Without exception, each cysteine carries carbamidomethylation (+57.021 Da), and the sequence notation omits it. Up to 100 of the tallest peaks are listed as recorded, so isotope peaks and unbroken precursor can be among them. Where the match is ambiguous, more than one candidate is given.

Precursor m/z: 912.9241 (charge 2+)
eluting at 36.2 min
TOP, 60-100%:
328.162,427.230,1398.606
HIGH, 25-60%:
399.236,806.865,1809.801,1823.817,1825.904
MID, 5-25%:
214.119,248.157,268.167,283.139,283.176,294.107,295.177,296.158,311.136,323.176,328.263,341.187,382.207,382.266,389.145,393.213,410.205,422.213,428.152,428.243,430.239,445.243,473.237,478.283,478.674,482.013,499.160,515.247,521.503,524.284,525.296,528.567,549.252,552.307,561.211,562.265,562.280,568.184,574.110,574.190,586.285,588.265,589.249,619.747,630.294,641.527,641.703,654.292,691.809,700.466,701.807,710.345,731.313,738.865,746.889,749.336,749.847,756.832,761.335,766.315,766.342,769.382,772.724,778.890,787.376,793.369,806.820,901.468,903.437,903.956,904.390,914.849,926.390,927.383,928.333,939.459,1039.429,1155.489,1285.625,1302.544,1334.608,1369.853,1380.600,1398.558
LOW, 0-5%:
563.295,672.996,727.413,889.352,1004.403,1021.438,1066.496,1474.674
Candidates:
  NVNVPFDICNQEM(ox)TK (confidence 90%)
Mods: oxidation on M13
Backbone bonds with an ion: 5 of 14
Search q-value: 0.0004
Species: Brucella abortus
Neutral mass: 1823.834 Da
Residues the ladder does not order: N1-V2, F6-C9, N10-K15
Peak identities: 214.119 [b2]; 311.136 [b3-NH3]; 328.162 [b3]; 399.236 [a4]; 410.205 [b4-NH3]; 427.230 [b4]; 473.237 [internal PFDI]; 524.284 [b5]; 749.336 [y12^2+]; 766.342 [y6]; 1021.438 [y8-H2O]; 1334.608 [y11-CH4SO]; 1380.600 [y11-H2O]; 1398.606 [y11]

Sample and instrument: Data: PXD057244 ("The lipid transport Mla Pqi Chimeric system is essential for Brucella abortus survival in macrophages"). The sample was prepared from Brucella abortus. Conditions of this sample: material: cell lysate; extract: Strep-tag affinity pull-down of MpcA (MagStrep XT beads). The proteins were cleaved with trypsin. The instrument used was timsTOF Pro.